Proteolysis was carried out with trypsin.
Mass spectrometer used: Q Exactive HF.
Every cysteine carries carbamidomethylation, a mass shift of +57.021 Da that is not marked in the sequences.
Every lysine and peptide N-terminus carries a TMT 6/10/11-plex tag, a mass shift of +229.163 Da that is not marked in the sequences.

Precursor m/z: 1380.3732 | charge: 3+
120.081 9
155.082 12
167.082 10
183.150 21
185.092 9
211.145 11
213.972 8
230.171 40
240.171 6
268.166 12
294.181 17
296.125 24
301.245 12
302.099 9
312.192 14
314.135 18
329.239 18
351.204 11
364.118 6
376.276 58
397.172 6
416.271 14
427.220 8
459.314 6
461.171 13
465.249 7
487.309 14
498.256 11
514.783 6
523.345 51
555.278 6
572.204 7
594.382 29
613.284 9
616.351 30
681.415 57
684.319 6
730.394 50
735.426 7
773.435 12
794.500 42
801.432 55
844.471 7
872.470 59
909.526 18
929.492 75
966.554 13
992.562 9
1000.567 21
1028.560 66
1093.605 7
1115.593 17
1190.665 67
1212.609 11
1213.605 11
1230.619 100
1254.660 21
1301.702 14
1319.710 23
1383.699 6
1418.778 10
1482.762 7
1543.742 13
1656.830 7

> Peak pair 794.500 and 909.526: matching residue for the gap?
Observed 115.026, residue mass 115.027, matched to aspartate (D).

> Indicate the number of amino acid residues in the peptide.
Residues: 36.

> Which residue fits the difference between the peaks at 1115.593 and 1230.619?
Spacing 115.026 -> aspartate (D), residue mass 115.027.

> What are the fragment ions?
mz,ion
376.276,y1
523.345,y2
594.382,y3
681.415,y4
794.500,y5
909.526,y6
1254.660,y9
1383.699,y10
1482.762,y11
329.239,b1
416.271,b2
487.309,b3
616.351,b4
730.394,b5
801.432,b6
872.470,b7
929.492,b8
1028.560,b9
1115.593,b10
1230.619,b11
1543.742,b14
1656.830,b15
992.562,y7-CH4SO
1093.605,y8-CH4SO
1190.665,y9-CH4SO
1319.710,y10-CH4SO
1418.778,y11-CH4SO
1212.609,b11-H2O
301.245,a1
459.314,a3
773.435,a6
844.471,a7
1000.567,a9
155.082,int(GP)
167.082,int(PS-H2O)
183.150,int(PL-CO)
185.092,int(PS)
211.145,int(PL)
268.166,int(LGP)
294.181,int(PLT-H2O)
296.125,int(PSE-H2O)
302.099,int(ADD)
312.192,int(PLT)
314.135,int(PSE)
364.118,int(TM(+15.99)D)
427.220,int(PSEI)
461.171,int(PTM(+15.99)D)
498.256,int(PLTAD)
613.284,int(PLTADD)
120.081,imm(F)
230.171,tag ion
1213.605,b11-H2O M+1

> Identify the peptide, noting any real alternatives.
VSAENAAGVSDPSEILGPLTADDAFVEPTM(+15.99)DLSAFK
Confidence in the match: almost certain
Close rivals: none close

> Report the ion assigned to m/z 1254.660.
Identity of m/z 1254.660: y9 - the last 9 residues (PTMDLSAFK), charge 1+.